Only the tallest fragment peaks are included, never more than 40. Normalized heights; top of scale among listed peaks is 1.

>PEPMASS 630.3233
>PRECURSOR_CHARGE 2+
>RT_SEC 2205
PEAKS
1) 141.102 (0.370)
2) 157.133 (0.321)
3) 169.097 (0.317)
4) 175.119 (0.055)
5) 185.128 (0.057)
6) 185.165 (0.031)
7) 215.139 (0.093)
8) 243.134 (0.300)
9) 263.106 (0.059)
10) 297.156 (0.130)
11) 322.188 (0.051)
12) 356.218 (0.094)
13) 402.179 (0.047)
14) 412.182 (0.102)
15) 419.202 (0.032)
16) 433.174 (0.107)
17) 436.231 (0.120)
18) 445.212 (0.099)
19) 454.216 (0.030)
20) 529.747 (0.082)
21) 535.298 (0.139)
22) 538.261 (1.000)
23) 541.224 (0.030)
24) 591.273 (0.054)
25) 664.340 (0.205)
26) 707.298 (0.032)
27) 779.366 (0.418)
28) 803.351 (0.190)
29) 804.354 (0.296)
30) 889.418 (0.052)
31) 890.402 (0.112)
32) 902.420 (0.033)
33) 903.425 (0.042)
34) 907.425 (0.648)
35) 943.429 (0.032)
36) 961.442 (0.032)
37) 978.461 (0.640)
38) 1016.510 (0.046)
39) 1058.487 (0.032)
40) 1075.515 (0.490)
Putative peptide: AIPAQDEVNFR - 0.99
Molecular formula: C55H86N16O18 | Calculated mass: 1258.6306 Da | Error: +1.1 ppm | Matched intensity: 79% | Order not shown by the fragments: A1-I2
Assigned peaks: y9++ 538.261, y7+ 907.425, y8+ 978.461, y9+ 1075.515, y6+ 779.366, internal PA-CO 141.102, a2+ 157.133, internal PA 169.097, y5+ 664.340, y4+ 535.298, internal PAQ 297.156, y3+ 436.231, y7-NH3+ 890.402, internal PAQD 412.182, y7-H2O++ 445.212, y9-NH3++ 529.747, b2+ 185.128, y1+ 175.119, y7-H2O+ 889.418, y2+ 322.188, y3-NH3+ 419.202, y9-NH3+ 1058.487, y8-NH3+ 961.442, internal PAQDE 541.224, y7++ 454.216

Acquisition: Experimental condition: organism: Escherichia phage; strain: phi315; material: CsCl-purified phage particles; shiga toxin gene: absent. Protease used: trypsin. Mass spectrometer: Orbitrap Fusion Lumos. Fragmentation method: HCD.